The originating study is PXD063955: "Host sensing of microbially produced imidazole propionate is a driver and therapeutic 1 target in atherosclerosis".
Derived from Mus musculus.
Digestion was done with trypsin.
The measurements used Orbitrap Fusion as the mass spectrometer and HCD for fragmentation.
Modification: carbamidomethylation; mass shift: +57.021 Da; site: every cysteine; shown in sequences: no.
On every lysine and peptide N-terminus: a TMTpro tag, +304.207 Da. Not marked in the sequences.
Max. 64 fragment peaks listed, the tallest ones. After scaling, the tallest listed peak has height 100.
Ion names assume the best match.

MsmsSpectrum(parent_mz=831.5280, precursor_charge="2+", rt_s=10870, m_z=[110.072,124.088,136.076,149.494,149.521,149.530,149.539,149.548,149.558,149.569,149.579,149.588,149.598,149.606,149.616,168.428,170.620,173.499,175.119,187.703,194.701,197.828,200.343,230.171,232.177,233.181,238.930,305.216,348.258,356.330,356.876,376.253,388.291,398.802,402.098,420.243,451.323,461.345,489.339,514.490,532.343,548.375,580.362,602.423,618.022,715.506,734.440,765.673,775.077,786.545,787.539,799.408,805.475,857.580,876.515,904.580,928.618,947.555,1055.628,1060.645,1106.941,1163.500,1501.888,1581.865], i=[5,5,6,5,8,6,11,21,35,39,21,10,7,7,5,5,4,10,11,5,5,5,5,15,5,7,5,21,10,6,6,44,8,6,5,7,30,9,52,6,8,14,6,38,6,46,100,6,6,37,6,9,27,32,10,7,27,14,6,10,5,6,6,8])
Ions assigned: whole tag at 305.216 | a1 at 348.258 | b1 at 376.253 | y1 at 451.323 | a2 at 461.345 | b2 at 489.339 | y2 at 580.362 | b3 at 602.423 | b4 at 715.506 | y4 at 734.440 | b5 at 786.545 | y5 at 805.475 | b6 at 857.580 | y6 at 876.515 | b7 at 928.618 | y7 at 947.555 | y8 at 1060.645
Match: AIILAAAPGEK (0.99)
Modified residues: only the fixed ones
Formula: C64[13C]14H134N14[15N]4O20
Precursor mass error: +2.5 ppm
Intensity explained: 56%
Cleavages seen: 9 of 10
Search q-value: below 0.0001
From protein: DNA (cytosine-5)-methyltransferase 1 (Dnmt1, P13864)
Position in protein: 1316-1326
Precursor neutral mass: 1661.041 Da
Stretches of unproven order: P8-G9